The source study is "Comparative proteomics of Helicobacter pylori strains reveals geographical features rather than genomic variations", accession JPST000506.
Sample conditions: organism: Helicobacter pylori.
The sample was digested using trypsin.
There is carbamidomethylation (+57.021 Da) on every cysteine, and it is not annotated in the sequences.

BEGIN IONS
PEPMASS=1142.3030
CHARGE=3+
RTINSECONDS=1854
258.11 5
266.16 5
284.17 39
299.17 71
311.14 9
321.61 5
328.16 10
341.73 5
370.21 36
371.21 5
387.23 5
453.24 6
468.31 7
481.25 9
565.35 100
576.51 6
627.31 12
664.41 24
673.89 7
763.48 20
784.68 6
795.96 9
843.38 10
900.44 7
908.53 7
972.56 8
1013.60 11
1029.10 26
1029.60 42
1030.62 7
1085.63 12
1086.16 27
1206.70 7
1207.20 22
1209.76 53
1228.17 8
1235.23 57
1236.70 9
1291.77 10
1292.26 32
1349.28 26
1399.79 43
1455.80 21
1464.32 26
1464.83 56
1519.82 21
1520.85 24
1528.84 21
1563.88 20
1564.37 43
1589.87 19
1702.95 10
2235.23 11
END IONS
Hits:
  GIQAQETDLGELIIQLINEHPVHIVVPAIHK (prob. 0.99)
PTMs: none
Formula: C155H254N42O45
Monoisotopic mass: 3423.8878 Da
Bonds covered: 20 of 30
Precursor neutral mass: 3423.887 Da
Order not shown by the fragments: G1-Q3, E11-L12, N18-E19, P21-I24, P27-I29, H30-K31
Annotated peaks: QE internal at 258.11 | y2-H2O at 266.16 | y2 at 284.17 | b3 at 299.17 | QAQ internal at 328.16 | b4 at 370.21 | b5-NH3 at 481.25 | y5 at 565.35 | b6 at 627.31 | y6 at 664.41 | y12++ at 673.89 | y7 at 763.48 | b8 at 843.38 | y16++ at 908.53 | y17++ at 972.56 | y18++ at 1029.10 | y18++ isotope at 1029.60 | y19++ at 1085.63 | y21++ at 1206.70 | y11 at 1209.76 | y22++ at 1235.23 | y23++ at 1291.77 | y24++ at 1349.28 | y25++ at 1399.79 | y26-NH3++ at 1455.80 | y26++ at 1464.32 | y26++ isotope at 1464.83 | y27-NH3++ at 1519.82 | y28++ at 1563.88 | y14 at 1589.87 | y15 at 1702.95